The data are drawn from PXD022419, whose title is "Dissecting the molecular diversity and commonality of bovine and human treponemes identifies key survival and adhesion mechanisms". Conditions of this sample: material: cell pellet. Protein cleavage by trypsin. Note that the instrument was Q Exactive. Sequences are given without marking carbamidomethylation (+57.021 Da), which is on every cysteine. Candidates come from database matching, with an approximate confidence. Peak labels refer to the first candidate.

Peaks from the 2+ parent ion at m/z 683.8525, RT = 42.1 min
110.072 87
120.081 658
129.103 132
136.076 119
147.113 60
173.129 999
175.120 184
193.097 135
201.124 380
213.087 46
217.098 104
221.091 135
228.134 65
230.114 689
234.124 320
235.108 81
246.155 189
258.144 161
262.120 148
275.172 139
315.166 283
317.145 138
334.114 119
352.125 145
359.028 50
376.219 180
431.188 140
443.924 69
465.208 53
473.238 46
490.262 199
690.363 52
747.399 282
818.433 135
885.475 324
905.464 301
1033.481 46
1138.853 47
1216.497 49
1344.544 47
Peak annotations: 147.113 y1 +K | 275.172 y2 +Q | 376.219 y3 +T | 490.262 y4 +N | 747.399 y7 +GSI | 818.433 y8 +A | 905.464 y9 +S | 201.124 b2 +SL | 315.166 b3 +N | 129.103 y1-H2O | 258.144 y2-NH3 | 473.238 y4-NH3 | 173.129 a2 | 217.098 int(FS-H2O) | 228.134 int(LN) | 230.114 int(TQ) | 234.124 int(NF-CO) | 235.108 int(FS) | 262.120 int(NF) | 120.081 immonium F
Best hit: SLNFSAGSINTQK
Estimated confidence: 99%
Modifications: none; Molecular formula: C58H95N17O21; Theoretical neutral mass: 1365.6888 Da; Mass error: +1.2 ppm; Explained intensity: 71%; Bonds covered: 9 of 12; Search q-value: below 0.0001; Protein match: Tetratricopeptide repeat protein (FUT82_06530, A0A0B7GV15); Location: 119-131; Precursor neutral mass: 1365.690 Da; Order not fixed by the main ion series: S1-L2, G7-I9